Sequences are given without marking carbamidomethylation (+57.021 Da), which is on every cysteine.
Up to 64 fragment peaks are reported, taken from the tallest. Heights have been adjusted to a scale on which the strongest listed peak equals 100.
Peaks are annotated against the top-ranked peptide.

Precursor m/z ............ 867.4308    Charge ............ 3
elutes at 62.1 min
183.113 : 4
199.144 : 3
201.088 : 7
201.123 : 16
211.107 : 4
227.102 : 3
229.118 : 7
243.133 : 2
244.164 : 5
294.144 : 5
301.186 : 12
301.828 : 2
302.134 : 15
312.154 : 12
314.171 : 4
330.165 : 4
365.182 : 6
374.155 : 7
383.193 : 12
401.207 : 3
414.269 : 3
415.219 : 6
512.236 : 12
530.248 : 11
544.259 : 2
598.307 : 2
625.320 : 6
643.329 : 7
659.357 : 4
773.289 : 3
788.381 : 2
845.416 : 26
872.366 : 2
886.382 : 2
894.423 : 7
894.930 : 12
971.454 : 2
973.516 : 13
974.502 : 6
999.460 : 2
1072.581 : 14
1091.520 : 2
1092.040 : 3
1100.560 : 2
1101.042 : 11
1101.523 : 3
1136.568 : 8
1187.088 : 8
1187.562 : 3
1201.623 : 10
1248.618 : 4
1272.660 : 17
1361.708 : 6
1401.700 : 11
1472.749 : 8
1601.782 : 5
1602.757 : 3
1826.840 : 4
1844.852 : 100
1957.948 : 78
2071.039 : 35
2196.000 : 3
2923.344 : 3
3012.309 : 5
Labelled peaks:
- 244.164: y2 +PK
- 301.186: y3 +G
- 414.269: y4 +L
- 659.357: y6 +NM
- 845.416: y8 +GE
- 973.516: y9 +K
- 1072.581: y10 +V
- 1201.623: y11 +E
- 1272.660: y12 +A
- 1401.700: y13 +E
- 1472.749: y14 +A
- 1601.782: y15 +E
- 894.423: y17^2+ +GE
- 1844.852: y18 +G
- 1957.948: y19 +L
- 2071.039: y20 +I
- 229.118: b2 +EV
- 330.165: b3 +T
- 401.207: b4 +A
- 530.248: b5 +E
- 643.329: b6 +I
- 971.454: b19^2+
- 1826.840: y18-18
- 1092.040: y21-17^2+
- 211.107: b2-18
- 312.154: b3-18
- 383.193: b4-18
- 512.236: b5-18
- 625.320: b6-18
- 201.123: a2
- 201.088: int. AE
- 243.133: int. EI
- 302.134: int. TAE
- 314.171: int. AEI
- 415.219: int. TAEI
- 894.930: y17^2+ iso1
Possible peptides: {"EVTAEILGGEEAEAEVKGENMLGPK": "99%"}
Mods: none | Theoretical neutral mass: 2599.2687 Da | Error: +0.7 ppm | Intensity explained: 81% | Bonds covered: 19 of 24 | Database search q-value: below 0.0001 | Species: Sordaria macrospora | Precursor neutral mass: 2599.271 Da | Order taken from the database: E1-V2, G9-E10, G18-E19, N20-M21, P24-K25

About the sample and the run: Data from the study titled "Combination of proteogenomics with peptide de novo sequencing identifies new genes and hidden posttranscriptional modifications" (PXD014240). Sample organism: Sordaria macrospora. The sample: strain: R19027 (wild type); genotype: wild type; genome: PRJNA391581; material: mycelium; time: 7 days; medium: BMM liquid medium; method: trypsin digestion, pH 8. Proteins were proteolysed with trypsin.